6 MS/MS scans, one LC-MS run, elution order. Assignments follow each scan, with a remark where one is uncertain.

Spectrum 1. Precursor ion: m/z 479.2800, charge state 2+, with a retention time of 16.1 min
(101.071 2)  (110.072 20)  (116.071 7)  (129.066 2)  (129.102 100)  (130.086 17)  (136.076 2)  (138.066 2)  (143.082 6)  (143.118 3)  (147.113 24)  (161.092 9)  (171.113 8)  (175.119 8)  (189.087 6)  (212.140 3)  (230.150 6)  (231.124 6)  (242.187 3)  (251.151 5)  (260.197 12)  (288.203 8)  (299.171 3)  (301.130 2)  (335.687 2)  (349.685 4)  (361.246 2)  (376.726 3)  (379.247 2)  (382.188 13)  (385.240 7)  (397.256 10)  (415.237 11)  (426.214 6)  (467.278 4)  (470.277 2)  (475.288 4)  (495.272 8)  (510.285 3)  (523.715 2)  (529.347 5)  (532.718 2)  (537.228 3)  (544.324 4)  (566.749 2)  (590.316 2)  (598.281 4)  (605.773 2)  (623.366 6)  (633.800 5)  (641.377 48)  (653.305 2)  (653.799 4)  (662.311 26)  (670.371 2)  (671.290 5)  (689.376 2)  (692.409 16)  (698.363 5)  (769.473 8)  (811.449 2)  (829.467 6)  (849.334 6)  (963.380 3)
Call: STKPFHLK
Probability: 0.99
Precursor error: +1.1 ppm | Neutral mass: 956.545 Da | Termini: one end was not made by the enzyme
Annotation:
110.072,immonium H
129.102,y1-H2O
130.086,y1-NH3
147.113,y1
161.092,a2
189.087,b2
242.187,y2-H2O
260.197,y2
299.171,b3-H2O
349.685,b6++
376.726,y6-NH3++
379.247,y3-H2O
382.188,internal PFH
385.240,y6++
397.256,y3
470.277,prec-H2O++
495.272,internal PFHL
510.285,internal KPFH
544.324,y4
641.377,y5
670.371,a6
698.363,b6
769.473,y6
811.449,b7

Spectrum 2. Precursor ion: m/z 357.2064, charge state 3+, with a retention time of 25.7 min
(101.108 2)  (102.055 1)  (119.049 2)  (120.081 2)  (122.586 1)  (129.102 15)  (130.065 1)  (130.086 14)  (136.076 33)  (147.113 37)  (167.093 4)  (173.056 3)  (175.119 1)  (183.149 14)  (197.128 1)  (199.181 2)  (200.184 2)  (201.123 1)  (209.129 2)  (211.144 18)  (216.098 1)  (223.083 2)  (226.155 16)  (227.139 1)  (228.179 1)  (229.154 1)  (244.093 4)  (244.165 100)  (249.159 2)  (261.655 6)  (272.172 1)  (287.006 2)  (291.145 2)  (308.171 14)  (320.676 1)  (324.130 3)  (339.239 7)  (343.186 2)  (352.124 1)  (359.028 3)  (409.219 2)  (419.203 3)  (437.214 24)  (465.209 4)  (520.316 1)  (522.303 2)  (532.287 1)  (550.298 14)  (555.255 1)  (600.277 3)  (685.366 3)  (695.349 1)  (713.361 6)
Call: IH(+57.02)ELYLPK
Probability: 0.75
Neutral mass: 1068.597 Da
Annotation:
101.108,immonium K
102.055,immonium E
122.586,y2++
129.102,y1-H2O
130.086,y1-NH3
136.076,immonium Y
147.113,y1
183.149,internal LP-CO
211.144,internal LP
226.155,y2-H2O
227.139,y2-NH3
244.165,y2
308.171,b2
324.130,internal H(+57.02)E
339.239,y3-H2O
409.219,a3
419.203,b3-H2O
437.214,b3
520.316,y4
522.303,a4
532.287,b4-H2O
550.298,b4
600.277,internal H(+57.02)ELY
685.366,a5
695.349,b5-H2O
713.361,b5

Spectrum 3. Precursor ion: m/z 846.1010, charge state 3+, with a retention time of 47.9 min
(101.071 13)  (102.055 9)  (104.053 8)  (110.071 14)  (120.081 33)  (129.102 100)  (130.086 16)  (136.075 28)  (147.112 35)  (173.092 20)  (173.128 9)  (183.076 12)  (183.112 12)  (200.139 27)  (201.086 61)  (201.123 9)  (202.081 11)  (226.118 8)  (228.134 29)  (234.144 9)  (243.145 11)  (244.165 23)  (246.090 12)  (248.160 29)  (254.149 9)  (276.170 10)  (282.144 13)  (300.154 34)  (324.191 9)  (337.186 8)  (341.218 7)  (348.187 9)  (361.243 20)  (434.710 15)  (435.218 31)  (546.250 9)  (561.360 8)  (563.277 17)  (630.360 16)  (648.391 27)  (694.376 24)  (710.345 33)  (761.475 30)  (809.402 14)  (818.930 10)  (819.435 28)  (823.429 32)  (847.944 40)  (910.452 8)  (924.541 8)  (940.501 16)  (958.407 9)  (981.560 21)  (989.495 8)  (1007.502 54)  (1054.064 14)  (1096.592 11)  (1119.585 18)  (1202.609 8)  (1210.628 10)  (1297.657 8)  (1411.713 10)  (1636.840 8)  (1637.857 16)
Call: EAVMNINKPGSLFKPTN(+0.98)GFLETK
Probability: 0.90
Precursor error: -9.1 ppm | Neutral mass: 2535.281 Da
Annotation:
102.055,a1
104.053,immonium M
120.081,immonium F
129.102,y1-H2O
130.086,y1-NH3
147.112,y1
173.092,a2
183.076,b2-H2O
201.086,b2
248.160,y2
282.144,b3-H2O
300.154,b3
630.360,internal PGSLFK
694.376,y6
809.402,y7
818.930,y15++
910.452,y8
989.495,y9-H2O
1007.502,y9
1636.840,y15

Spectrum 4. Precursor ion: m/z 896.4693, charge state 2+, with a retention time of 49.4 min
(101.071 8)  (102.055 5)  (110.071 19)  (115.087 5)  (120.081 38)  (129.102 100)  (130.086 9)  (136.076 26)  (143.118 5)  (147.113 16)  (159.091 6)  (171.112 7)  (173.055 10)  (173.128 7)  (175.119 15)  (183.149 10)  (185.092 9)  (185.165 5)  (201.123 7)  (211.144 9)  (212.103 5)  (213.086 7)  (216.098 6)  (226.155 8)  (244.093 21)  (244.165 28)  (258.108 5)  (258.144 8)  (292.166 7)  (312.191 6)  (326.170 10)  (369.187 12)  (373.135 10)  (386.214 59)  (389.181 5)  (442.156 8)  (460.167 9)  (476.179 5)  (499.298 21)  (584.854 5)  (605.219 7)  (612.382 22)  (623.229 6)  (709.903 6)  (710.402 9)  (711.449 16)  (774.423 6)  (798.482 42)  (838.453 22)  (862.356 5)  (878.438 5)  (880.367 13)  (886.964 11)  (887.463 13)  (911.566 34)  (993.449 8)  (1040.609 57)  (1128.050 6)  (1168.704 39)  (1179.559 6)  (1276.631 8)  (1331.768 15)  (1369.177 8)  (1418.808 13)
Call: DGAESYKELSVLLPNR with an M+1 precursor
Probability: 0.99
Neutral mass: 1790.924 Da (M+1 peak)
Annotation:
102.055,immonium E
136.076,immonium Y
173.055,b2
173.128,internal LS-CO
175.119,y1
183.149,internal LP-CO
201.123,internal LS
211.144,internal LP
212.103,internal PN
216.098,a3
244.093,b3
258.108,internal GAE
258.144,internal KE
292.166,internal YK
369.187,y3-NH3
373.135,b4
386.214,y3
442.156,b5-H2O
460.167,b5
499.298,y4
584.854,y10++
605.219,b6-H2O
612.382,y5
623.229,b6
709.903,y12++
710.402,y12++ M+1
711.449,y6
774.423,y13++
798.482,y7
838.453,y15++
862.356,b8-H2O
880.367,b8
886.964,prec-H2O++
887.463,prec-H2O++ M+1
911.566,y8
993.449,b9
1040.609,y9
1168.704,y10
1179.559,b11
1331.768,y11
1418.808,y12

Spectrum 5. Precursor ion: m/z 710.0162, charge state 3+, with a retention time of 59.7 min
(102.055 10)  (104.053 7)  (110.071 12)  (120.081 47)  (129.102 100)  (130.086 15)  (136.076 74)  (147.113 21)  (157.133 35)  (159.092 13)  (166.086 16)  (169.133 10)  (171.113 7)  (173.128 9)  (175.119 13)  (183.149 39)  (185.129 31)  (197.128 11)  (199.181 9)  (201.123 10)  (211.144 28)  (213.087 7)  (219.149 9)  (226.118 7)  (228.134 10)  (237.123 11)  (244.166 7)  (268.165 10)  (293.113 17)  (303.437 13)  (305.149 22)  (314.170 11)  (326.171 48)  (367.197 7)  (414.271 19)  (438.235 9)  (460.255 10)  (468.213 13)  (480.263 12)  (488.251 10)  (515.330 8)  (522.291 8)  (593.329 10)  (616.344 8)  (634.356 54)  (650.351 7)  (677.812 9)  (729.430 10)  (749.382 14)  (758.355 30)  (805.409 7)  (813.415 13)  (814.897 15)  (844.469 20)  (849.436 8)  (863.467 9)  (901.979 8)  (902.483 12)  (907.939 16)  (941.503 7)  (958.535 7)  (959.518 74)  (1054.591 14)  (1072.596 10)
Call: ALEWLGGIDTGGSTGYNPGLK plus a sodium ion in place of a proton (+21.982 Da), site not determined
Probability: 0.40
Neutral mass: 2127.027 Da
Annotation:
102.055,immonium E
129.102,y1-H2O
130.086,y1-NH3
136.076,immonium Y
147.113,y1
157.133,a2
159.092,immonium W
185.129,b2
228.134,internal LGG
268.165,internal PGL
314.170,b3
414.271,y4
488.251,y10-H2O++
758.355,y16++
814.897,y17++
849.436,y8
907.939,y18++

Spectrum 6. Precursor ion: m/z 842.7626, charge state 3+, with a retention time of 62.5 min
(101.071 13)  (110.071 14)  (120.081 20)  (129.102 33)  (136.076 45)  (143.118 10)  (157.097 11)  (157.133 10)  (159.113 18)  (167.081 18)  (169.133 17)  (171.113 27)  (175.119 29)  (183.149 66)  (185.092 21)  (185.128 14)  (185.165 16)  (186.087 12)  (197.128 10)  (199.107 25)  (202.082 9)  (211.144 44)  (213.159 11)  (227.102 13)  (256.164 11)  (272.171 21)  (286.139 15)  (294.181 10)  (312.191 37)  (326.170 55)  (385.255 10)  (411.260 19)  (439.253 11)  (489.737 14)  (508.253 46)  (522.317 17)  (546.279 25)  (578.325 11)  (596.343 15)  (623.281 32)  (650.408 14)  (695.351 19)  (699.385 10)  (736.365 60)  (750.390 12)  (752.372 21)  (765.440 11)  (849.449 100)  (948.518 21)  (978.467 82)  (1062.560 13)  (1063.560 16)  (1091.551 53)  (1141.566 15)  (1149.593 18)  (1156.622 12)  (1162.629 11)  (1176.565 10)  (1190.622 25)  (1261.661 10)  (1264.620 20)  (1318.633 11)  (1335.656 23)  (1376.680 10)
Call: VRFYEGPELVADSNVILDTTMR with an M+1 precursor
Probability: 0.99
Neutral mass: 2525.266 Da (M+1 peak)
Annotation:
120.081,b2-NH3++
136.076,immonium Y
143.118,internal VA-CO
171.113,internal VA
175.119,y1
185.165,internal LV-CO
199.107,internal PE-CO
202.082,internal SN
213.159,internal LV
227.102,internal PE
286.139,internal VAD
439.253,internal PELV
489.737,b8++
508.253,y4
546.279,b9++
623.281,y5
695.351,b5
736.365,y6
752.372,b6
849.449,y7
948.518,y8
978.467,b8
1062.560,y9
1063.560,a9
1091.551,b9
1149.593,y10
1162.629,a10
1190.622,b10
1261.661,b11
1264.620,y11
1318.633,y12-NH3
1335.656,y12
1376.680,b12

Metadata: The protease here was trypsin. The instrument was Q Exactive HF-X.